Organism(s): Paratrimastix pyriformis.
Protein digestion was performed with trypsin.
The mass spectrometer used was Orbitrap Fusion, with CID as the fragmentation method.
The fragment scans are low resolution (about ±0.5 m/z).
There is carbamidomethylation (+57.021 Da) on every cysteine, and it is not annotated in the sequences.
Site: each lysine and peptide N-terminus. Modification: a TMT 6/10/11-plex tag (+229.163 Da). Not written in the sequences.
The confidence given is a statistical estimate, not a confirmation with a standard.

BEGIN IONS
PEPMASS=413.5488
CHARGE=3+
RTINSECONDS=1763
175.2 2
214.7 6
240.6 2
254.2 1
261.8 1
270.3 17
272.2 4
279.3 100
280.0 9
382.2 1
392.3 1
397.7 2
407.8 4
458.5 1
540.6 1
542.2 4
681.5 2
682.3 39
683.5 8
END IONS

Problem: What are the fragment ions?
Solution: 272.2 y2 +PR; 214.7 y3++ +R; 279.3 y4++ +E; 682.3 b4; 270.3 y4-H2O++; 407.8 precursor-H2O+++; 683.5 b4 M+1

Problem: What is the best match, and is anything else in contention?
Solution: YSSDERPR (confidence 99%)

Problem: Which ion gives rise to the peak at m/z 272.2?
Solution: The ion y2 accounts for m/z 272.2: the last 2 residues (PR), charge 1+.

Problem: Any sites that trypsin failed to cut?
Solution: None were missed.